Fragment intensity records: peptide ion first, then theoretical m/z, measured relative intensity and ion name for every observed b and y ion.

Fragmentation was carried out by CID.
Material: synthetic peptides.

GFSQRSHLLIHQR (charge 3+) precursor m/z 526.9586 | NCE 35
175.119[82] <y1+>
205.097[41] <b2+>
220.622[82] <y3++>
277.164[61] <y4++>
303.178[122] <y2+>
332.164[82] <b6++>
333.706[82] <y5++>
390.248[163] <y6++>
400.694[592] <b7++>
420.188[61] <b4+>
440.236[694] <y3+>
457.236[857] <b8++>
458.777[204] <y7++>
502.293[143] <y8++>
513.778[979] <b9++>
553.320[877] <y4+>
570.320[204] <b10++>
576.289[61] <b5+>
580.344[82] <y9++>
638.849[82] <b11++>
644.373[184] <y10++>
663.321[61] <b6+>
666.405[1000] <y5+>
687.889[510] <y11++>
702.878[82] <b12++>
779.489[245] <y6+>
800.380[265] <b7+>
913.464[61] <b8+>
1026.548[20] <b9+>
1139.632[41] <b10+>

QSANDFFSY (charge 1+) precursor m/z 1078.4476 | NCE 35
401.178[100] <b4+>
416.182[100] <y3+>
516.205[300] <b5+>
563.250[100] <y4+>
663.273[500] <b6+>
678.277[100] <y5+>
792.320[850] <y6+>
810.342[1000] <b7+>
863.357[600] <y7+>
897.374[800] <b8+>
950.389[50] <y8+>

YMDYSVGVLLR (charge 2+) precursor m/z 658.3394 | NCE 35
288.203[120] <y2+>
295.111[140] <b2+>
401.287[450] <y3+>
410.138[270] <b3+>
500.355[140] <y4+>
511.287[50] <y9++>
557.377[810] <y5+>
573.201[170] <b4+>
576.808[60] <y10++>
743.477[560] <y7+>
759.302[250] <b6+>
816.323[60] <b7+>
906.541[260] <y8+>
915.392[190] <b8+>
1021.568[1000] <y9+>
1028.476[100] <b9+>
1141.560[70] <b10+>
1152.608[40] <y10+>

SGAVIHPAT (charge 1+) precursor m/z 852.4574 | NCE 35
288.155[60] <y3+>
315.166[10] <b4+>
425.214[90] <y4+>
428.250[40] <b5+>
538.298[40] <y5+>
565.309[1000] <b6+>
637.367[20] <y6+>
662.362[50] <b7+>
708.404[20] <y7+>
733.399[260] <b8+>

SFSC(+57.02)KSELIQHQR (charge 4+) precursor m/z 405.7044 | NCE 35
235.108[70] <b2+>
397.735[30] <y6++>
433.559[30] <y10+++>
440.236[10] <y3+>
462.570[1000] <y11+++>
505.773[60] <y8++>
511.593[50] <y12+++>
569.820[10] <y9++>

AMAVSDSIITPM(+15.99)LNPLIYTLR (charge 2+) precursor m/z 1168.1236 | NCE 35
389.251[30] <y3+>
552.314[130] <y4+>
575.249[20] <b6+>
662.281[30] <b7+>
665.398[30] <y5+>
775.365[110] <b8+>
778.482[10] <y6+>
875.535[130] <y7+>
888.450[170] <b9+>
989.578[360] <y8+>
1031.566[10] <y18++>
1086.550[20] <b11+>
1102.662[30] <y9+>
1132.605[30] <y20++>
1249.697[20] <y10+>
1346.669[1000] <b13+>
1447.798[640] <y12+>
1460.712[50] <b14+>
1560.882[350] <y13+>
1670.849[20] <b16+>
1673.966[30] <y14+>
1760.998[20] <y15+>
1783.933[90] <b17+>
1946.997[20] <b18+>
1963.057[10] <y17+>

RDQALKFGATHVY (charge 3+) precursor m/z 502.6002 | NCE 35
182.081[73] <y1+>
272.135[42] <b2+>
281.150[104] <y2+>
397.695[104] <y7++>
400.194[385] <b3+>
418.208[21] <y3+>
430.243[156] <b7++>
458.754[10] <b8++>
461.743[42] <y8++>
471.231[167] <b4+>
494.272[31] <b9++>
518.285[21] <y9++>
519.256[21] <y4+>
544.796[73] <b10++>
553.803[21] <y10++>
584.315[312] <b5+>
590.293[62] <y5+>
613.325[1000] <b11++>
617.833[42] <y11++>
647.315[156] <y6+>
662.860[427] <b12++>
712.410[146] <b6+>
794.383[156] <y7+>
922.478[21] <y8+>